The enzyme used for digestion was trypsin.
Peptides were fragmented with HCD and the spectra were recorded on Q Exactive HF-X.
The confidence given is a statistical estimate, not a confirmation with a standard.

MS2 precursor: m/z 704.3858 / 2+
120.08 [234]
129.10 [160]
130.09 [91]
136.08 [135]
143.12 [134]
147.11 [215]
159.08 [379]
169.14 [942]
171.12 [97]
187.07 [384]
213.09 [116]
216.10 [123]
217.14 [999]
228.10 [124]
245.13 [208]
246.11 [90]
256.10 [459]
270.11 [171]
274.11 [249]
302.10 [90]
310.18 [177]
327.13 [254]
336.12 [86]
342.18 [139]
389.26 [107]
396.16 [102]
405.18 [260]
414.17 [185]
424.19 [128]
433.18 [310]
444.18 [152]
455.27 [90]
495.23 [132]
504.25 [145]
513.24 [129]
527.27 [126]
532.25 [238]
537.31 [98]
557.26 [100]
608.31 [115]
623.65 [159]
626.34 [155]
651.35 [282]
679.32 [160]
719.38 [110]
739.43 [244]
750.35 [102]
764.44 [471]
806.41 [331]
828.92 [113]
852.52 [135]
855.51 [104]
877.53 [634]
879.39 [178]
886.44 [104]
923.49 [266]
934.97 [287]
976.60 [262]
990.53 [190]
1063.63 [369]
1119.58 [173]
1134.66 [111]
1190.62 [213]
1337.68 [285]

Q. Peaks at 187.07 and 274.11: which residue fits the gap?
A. Spacing 87.04 -> serine (S), residue mass 87.03.

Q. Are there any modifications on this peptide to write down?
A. None.

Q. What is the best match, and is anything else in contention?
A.
1. DASASVILNNLYK (confident)

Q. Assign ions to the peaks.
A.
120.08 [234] [?]
129.10 [160] [y1-H2O]
130.09 [91] [y1-NH3]
136.08 [135] [imm(Y)]
143.12 [134] [?]
147.11 [215] [y1]
159.08 [379] [a2]
169.14 [942] [?]
171.12 [97] [?]
187.07 [384] [b2]
213.09 [116] [?]
216.10 [123] [?]
217.14 [999] [?]
228.10 [124] [?]
245.13 [208] [?]
246.11 [90] [a3]
256.10 [459] [b3-H2O]
270.11 [171] [?]
274.11 [249] [b3]
302.10 [90] [?]
310.18 [177] [y2]
327.13 [254] [b4-H2O]
336.12 [86] [?]
342.18 [139] [int LNN]
389.26 [107] [?]
396.16 [102] [?]
405.18 [260] [?]
414.17 [185] [b5-H2O]
424.19 [128] [?]
433.18 [310] [?]
444.18 [152] [?]
455.27 [90] [int ILNN]
495.23 [132] [?]
504.25 [145] [?]
513.24 [129] [b6-H2O]
527.27 [126] [?]
532.25 [238] [?]
537.31 [98] [y4]
557.26 [100] [?]
608.31 [115] [?]
623.65 [159] [?]
626.34 [155] [?]
651.35 [282] [y5]
679.32 [160] [?]
719.38 [110] [?]
739.43 [244] [?]
750.35 [102] [?]
764.44 [471] [y6]
806.41 [331] [?]
828.92 [113] [?]
852.52 [135] [?]
855.51 [104] [?]
877.53 [634] [y7]
879.39 [178] [?]
886.44 [104] [?]
923.49 [266] [?]
934.97 [287] [?]
976.60 [262] [y8]
990.53 [190] [?]
1063.63 [369] [y9]
1119.58 [173] [?]
1134.66 [111] [y10]
1190.62 [213] [?]
1337.68 [285] [?]
Probable second peptide in the scan: IMPDGYVFAELASNTDNKK [z=3] - 245.13 (b2), 389.26 (y3), 719.38 (y6), 806.41 (y7), 990.53 (y9), 1119.58 (y10), 1190.62 (y11), 1337.68 (y12)